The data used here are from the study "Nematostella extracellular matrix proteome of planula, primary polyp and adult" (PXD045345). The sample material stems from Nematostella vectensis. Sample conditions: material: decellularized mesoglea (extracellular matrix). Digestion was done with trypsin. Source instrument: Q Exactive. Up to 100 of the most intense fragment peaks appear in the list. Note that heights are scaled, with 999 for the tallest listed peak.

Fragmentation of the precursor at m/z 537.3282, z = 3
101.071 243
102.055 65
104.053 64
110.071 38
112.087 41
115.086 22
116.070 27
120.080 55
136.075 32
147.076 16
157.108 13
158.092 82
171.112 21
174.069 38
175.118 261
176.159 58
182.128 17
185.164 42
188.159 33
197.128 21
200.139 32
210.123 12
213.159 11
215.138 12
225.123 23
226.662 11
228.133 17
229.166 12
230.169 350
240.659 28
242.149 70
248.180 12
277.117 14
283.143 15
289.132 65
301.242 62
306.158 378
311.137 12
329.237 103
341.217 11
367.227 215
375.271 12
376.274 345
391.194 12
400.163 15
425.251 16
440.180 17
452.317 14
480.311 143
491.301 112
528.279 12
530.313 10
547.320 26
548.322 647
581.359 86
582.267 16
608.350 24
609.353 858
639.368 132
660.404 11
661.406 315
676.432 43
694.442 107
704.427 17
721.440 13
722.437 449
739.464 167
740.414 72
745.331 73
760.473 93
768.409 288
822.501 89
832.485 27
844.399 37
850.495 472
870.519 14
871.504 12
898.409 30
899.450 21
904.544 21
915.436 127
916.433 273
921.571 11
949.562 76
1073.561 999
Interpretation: [+229.1629]-HIEIQVIGDK[+229.1629] (almost certain, 99%)
Formula: C67[13C]8H126N16[15N]2O20
Monoisotopic mass: 1608.9605 Da
Intensity explained: 56%
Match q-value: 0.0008
Protein match: Propionyl-CoA carboxylase alpha chain, mitochondrial (NEMVEDRAFT_v1g171935, A7SLP5)
Stretches of unproven order: none
Fragment assignments:
101.071: immonium Q
102.055: immonium E
110.071: immonium H
171.112: int IG
185.164: int VI-CO
200.139: int QV-CO
213.159: int VI
228.133: int QV
230.169: intact tag
240.659: b2^2+
242.149: int IQ
341.217: int IQV
367.227: b1
376.274: y1
452.317: a2
480.311: b2
491.301: y2
530.313: y3-H2O
548.322: y3
581.359: a3
609.353: b3
661.406: y4
694.442: a4
704.427: b4-H2O
722.437: b4
760.473: y5
822.501: a5
832.485: b5-H2O
850.495: b5
870.519: y6-H2O
871.504: y6-NH3
921.571: a6
949.562: b6